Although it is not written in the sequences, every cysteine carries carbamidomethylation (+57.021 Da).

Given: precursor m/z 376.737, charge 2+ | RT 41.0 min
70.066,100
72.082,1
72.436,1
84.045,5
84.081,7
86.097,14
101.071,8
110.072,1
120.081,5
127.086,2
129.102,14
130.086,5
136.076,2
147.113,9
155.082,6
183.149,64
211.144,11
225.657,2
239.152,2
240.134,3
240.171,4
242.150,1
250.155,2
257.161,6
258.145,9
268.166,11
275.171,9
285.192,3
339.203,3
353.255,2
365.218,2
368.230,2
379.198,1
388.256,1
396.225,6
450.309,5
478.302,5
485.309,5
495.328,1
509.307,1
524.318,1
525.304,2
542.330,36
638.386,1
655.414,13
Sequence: PIGPIQK [0.99]
Modified residues: none | Elemental formula: C35H61N9O9 | Bond coverage: 6 of 6 | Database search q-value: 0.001
Ions assigned:
70.07: imm(P)
84.05: imm(Q-NH3)
84.08: imm(K-NH3)
86.10: imm(L/I)
101.07: imm(Q)
127.09: internal GP-CO
129.10: y1-H2O
130.09: y1-NH3
147.11: y1
155.08: internal GP
183.15: a2
211.14: b2
240.17: a3
242.15: internal IQ
250.16: b3-H2O
257.16: y2-H2O
258.15: y2-NH3
268.17: b3
275.17: y2
339.20: internal PIQ
365.22: b4
388.26: y3
396.23: internal GPIQ
450.31: a5
478.30: b5
485.31: y4
525.30: y5-NH3
542.33: y5
638.39: y6-NH3
655.41: y6

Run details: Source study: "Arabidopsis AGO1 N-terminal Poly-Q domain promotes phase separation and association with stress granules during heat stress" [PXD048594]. The analysed material came from Arabidopsis thaliana. Sample conditions: material: seedlings, GFP immunoprecipitate. Protease for the digest: trypsin. Acquisition instrument: Q Exactive Plus.